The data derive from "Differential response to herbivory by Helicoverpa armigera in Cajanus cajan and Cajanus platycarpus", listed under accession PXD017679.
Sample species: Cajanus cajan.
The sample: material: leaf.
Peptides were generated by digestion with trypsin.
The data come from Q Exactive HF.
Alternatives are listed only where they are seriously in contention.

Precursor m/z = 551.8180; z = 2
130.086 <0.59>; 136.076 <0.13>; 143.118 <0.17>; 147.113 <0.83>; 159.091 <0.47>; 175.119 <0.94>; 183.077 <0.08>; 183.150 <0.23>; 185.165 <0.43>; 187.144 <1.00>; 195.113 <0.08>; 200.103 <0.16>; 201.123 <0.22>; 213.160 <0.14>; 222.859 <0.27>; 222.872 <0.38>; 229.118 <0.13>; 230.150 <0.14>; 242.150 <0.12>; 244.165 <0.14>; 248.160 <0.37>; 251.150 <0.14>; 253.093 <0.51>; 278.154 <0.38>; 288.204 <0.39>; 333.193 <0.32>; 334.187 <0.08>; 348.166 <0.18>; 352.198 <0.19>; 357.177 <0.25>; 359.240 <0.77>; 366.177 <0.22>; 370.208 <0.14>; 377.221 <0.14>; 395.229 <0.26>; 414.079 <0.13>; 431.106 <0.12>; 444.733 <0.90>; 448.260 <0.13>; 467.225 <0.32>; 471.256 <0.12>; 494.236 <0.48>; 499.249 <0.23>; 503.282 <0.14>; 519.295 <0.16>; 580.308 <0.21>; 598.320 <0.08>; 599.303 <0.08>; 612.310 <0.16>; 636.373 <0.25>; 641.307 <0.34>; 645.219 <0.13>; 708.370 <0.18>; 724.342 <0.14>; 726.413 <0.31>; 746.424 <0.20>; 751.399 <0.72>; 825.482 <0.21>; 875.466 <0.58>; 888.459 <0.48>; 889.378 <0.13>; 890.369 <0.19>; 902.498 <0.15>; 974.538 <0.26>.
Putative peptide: KVEGGIAAVMK 0.99
Explained intensity: 23%
Bond coverage: 9 of 10
Annotation: 147.113 y1; 130.086 y1-NH3; 875.466 y9; 278.154 y2; 726.413 b8; 974.538 y10; 357.177 EGGI internal; 825.482 b9; 746.424 y8; 519.295 y5; 377.221 y3; 448.260 y4; 242.150 GIA internal; 471.256 b5